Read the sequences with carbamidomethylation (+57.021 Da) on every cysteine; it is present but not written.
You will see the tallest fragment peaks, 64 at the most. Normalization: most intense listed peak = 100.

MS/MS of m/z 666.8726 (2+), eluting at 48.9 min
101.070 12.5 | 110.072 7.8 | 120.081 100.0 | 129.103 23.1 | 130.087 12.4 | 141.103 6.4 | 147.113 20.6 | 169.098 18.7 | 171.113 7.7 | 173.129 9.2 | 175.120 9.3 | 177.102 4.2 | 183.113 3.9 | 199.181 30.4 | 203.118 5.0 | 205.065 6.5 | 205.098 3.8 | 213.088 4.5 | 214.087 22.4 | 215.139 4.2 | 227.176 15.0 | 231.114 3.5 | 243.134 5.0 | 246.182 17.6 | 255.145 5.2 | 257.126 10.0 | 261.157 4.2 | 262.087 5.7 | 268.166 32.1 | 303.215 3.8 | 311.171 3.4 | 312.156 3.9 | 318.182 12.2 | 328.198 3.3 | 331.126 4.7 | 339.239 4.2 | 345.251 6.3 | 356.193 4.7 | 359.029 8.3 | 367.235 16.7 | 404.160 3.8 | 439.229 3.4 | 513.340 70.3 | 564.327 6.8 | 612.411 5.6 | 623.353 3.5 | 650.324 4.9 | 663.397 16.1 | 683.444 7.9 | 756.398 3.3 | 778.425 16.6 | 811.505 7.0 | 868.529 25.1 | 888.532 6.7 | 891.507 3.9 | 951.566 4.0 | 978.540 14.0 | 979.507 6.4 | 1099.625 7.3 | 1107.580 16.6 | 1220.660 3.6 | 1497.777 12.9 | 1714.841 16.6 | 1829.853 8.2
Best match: LGFM(ox)GGAAVPAVVK (prob. 0.99)
Chemical formula: C61H101N15O16S
Theoretical neutral mass: 1331.7271 Da
Bonds covered: 10 of 13
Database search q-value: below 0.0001
Neutral mass: 1331.731 Da
Order not fixed by the main ion series: L1-G2, G6-A7, P10-A11
Assigned peaks:
147.113 → y1
246.182 → y2
345.251 → y3
513.340 → y5
612.411 → y6
683.444 → y7
811.505 → y9
868.529 → y10
171.113 → b2
318.182 → b3
129.103 → y1-H2O
130.087 → y1-NH3
951.566 → y11-CH4SO
257.126 → int. GGAA
262.087 → int. M(ox)GG
268.166 → int. AVP
367.235 → int. VPAV
120.081 → immonium F
Probable co-eluting peptide: ILESIDVFNRK, charge 2, m/z 667.38; its peaks: b2 227.176, y2 303.215, y4 564.327, y5 663.397, y6 778.425, y7 891.507, y8 978.540, y9 1107.580, y10 1220.660

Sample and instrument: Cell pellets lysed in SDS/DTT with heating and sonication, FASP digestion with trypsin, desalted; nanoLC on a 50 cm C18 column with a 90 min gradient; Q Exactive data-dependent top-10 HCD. The sample: material: cell pellet. Digestion was done with trypsin. Acquired on Q Exactive.